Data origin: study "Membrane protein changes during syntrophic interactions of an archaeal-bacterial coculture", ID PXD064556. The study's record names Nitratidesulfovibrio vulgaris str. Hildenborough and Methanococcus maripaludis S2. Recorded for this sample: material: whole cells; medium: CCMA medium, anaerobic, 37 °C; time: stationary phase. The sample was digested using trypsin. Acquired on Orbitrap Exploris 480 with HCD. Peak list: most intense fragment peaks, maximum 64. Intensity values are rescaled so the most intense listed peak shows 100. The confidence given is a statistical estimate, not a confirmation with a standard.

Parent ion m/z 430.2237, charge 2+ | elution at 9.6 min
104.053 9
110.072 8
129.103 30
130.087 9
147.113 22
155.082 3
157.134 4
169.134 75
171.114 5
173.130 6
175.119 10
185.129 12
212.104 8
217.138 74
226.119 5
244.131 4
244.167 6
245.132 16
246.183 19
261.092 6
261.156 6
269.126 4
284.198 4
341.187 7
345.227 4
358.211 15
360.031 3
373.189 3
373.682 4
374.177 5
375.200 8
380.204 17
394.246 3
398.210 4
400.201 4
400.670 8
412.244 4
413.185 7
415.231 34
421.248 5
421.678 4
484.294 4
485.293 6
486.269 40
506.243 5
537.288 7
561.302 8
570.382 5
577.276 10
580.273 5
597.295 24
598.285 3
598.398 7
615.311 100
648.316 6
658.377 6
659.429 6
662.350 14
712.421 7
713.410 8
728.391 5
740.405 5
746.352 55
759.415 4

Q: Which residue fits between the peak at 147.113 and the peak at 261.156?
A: Difference 114.043, in line with asparagine (N) (residue mass 114.043).

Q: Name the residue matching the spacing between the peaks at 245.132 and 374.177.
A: The step is 129.045; glutamate (E) has residue mass 129.043 and matches it.

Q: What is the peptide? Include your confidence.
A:
1. LMEAGPNK 99%

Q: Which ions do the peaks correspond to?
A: 104.05 (imm M); 129.10 (y1-H2O); 130.09 (y1-NH3); 147.11 (y1); 155.08 (GP internal); 212.10 (PN internal); 217.14 (a2); 226.12 (AGP internal); 244.13 (y2-NH3); 245.13 (b2); 261.09 (ME internal); 261.16 (y2); 269.13 (GPN internal); 341.19 (y3-NH3); 358.21 (y3); 373.68 (y7++); 374.18 (b3); 415.23 (y4); 486.27 (y5); 597.30 (y6-H2O); 598.29 (y6-NH3); 615.31 (y6); 746.35 (y7)